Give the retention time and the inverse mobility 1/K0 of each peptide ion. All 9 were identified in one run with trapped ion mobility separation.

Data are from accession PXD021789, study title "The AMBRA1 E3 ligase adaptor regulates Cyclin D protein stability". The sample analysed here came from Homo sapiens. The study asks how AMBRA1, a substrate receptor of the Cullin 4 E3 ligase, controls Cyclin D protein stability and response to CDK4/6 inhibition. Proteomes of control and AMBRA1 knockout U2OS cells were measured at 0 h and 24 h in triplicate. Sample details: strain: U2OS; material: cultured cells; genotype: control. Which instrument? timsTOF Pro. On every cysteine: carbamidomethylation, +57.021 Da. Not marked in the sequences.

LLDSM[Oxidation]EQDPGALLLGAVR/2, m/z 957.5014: 28.6 min, 1/K0 1.158
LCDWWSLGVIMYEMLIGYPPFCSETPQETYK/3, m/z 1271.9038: 47.1 min, 1/K0 1.165
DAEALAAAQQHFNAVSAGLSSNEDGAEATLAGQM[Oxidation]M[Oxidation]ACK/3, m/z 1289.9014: 25.0 min, 1/K0 1.180
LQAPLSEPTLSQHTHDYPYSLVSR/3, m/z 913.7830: 21.9 min, 1/K0 1.030
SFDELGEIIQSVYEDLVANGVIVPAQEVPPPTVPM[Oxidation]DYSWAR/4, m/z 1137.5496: 47.1 min, 1/K0 1.022
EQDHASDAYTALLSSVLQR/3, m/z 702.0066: 29.6 min, 1/K0 0.963
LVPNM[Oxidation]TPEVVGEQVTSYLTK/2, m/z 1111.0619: 27.3 min, 1/K0 1.250
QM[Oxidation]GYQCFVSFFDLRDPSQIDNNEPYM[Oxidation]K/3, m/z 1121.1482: 30.4 min, 1/K0 1.088
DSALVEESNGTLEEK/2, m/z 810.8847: 13.5 min, 1/K0 1.050